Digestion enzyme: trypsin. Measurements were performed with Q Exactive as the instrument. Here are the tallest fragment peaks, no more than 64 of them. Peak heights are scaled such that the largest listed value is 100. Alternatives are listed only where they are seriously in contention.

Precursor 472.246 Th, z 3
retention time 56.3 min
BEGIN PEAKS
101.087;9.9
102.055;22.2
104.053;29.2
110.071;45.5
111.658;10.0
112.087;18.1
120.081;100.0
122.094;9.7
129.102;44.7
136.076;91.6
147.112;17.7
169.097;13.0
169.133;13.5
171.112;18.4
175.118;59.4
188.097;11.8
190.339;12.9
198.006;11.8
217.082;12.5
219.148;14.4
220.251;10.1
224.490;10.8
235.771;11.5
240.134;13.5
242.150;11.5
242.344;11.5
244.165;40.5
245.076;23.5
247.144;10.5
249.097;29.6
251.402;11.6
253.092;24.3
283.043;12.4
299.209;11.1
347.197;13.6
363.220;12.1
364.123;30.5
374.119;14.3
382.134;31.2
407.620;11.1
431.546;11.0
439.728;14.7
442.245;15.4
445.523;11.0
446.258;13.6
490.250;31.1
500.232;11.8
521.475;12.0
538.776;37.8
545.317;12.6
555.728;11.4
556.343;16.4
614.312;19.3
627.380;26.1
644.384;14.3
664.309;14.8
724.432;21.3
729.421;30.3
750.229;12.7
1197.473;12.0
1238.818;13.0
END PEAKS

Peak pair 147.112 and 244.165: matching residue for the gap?
The residue matching the gap of 97.053 is proline (P), residue mass 97.053.

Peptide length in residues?
Number of residues: 13.

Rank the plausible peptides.
  FVDEEAPAAIQPK 99%

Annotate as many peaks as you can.
102.06 = imm. E | 120.08 = imm. F | 129.10 = y1-H2O | 147.11 = y1 | 219.15 = a2 | 244.17 = y2 | 247.14 = b2 | 556.34 = y5 | 627.38 = y6 | 724.43 = y7

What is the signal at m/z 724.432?
m/z 724.432 is labelled y7, which refers to the last 7 residues (PAAIQPK), charge 1+.

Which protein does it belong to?
Dolichyl-diphosphooligosaccharide--protein glycosyltransferase subunit 2 (RPN2, A0A671Z421), residues 505 to 517.